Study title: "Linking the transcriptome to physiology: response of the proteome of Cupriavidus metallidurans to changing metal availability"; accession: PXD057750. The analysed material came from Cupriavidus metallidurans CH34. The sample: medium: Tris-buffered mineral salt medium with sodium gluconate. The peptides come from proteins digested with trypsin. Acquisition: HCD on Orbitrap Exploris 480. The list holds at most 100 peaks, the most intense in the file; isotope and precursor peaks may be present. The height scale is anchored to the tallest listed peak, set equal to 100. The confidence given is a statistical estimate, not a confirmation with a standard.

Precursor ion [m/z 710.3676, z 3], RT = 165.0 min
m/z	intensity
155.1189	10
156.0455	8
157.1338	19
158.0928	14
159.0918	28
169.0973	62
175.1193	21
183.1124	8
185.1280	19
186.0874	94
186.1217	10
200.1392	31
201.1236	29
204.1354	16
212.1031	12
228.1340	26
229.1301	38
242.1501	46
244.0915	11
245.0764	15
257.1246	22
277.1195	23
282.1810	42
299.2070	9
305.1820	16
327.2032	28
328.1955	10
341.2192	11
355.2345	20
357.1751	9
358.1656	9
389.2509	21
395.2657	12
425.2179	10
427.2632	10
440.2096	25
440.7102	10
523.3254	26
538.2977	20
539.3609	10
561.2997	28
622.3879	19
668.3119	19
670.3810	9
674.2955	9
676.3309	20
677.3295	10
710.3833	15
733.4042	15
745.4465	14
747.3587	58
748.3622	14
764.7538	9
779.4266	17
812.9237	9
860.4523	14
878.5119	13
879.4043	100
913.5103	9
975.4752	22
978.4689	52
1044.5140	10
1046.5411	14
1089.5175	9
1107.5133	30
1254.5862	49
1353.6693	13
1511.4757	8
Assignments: 175.1193 (y1 +R), 389.2509 (y3 +LT), 561.2997 (y5 +GD), 676.3309 (y6 +D), 747.3587 (y7 +A), 860.4523 (y8 +I), 975.4752 (y9 +D), 185.1280 (b2 +AI), 539.3609 (b5 +LQL), 158.0928 (y1-NH3), 186.1217 (y3-H2O^2+), 157.1338 (a2), 677.3295 (y6 isotope), 748.3622 (y7 isotope)
Match: AILQLMNELQDIADGDLTR 0.99
Molecular formula: C90H153N25O32S; Monoisotopic mass: 2128.0834 Da; Mass error: -1.1 ppm; Bonds covered: 9 of 18; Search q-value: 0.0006; Taxon: Cupriavidus metallidurans; Precursor neutral mass: 2128.081 Da